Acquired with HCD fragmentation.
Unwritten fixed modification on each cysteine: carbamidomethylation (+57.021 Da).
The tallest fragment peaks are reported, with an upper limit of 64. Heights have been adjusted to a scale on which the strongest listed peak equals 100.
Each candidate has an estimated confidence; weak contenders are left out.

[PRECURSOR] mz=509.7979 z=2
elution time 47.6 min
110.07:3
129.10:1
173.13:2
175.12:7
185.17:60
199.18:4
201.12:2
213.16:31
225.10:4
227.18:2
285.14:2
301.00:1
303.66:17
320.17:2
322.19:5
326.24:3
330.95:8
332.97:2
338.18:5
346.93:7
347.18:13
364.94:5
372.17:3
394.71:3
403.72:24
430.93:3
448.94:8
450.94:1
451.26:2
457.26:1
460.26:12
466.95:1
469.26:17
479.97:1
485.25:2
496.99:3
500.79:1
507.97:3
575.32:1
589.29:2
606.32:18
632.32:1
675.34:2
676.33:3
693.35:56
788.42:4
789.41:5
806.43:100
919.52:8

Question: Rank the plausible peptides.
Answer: VILSHFFR
Probability correct: 99%
Runners-up: none close

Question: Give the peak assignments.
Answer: 110.07 -> immonium H, 173.13 -> internal-LS-CO, 175.12 -> y1, 185.17 -> a2, 199.18 -> internal-IL-CO, 201.12 -> internal-LS, 213.16 -> b2, 225.10 -> internal-SH, 227.18 -> internal-IL, 285.14 -> internal-HF, 303.66 -> y4²⁺, 320.17 -> internal-LSH-H2O, 322.19 -> y2, 326.24 -> b3, 338.18 -> internal-LSH, 347.18 -> y5²⁺, 372.17 -> internal-SHF, 394.71 -> y6-H2O²⁺, 403.72 -> y6²⁺, 451.26 -> y7-H2O²⁺, 460.26 -> y7²⁺, 469.26 -> y3, 485.25 -> internal-LSHF, 500.79 -> p-H2O²⁺, 589.29 -> y4-NH3, 606.32 -> y4, 675.34 -> y5-H2O, 693.35 -> y5, 788.42 -> y6-H2O, 789.41 -> y6-NH3, 806.43 -> y6, 919.52 -> y7

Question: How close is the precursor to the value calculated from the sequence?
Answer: We calculate m/z 509.7953, so the error is +5.2 ppm.

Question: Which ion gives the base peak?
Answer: At m/z 806.43 the ion is y6, which denotes the last 6 residues (LSHFFR), charge 1+.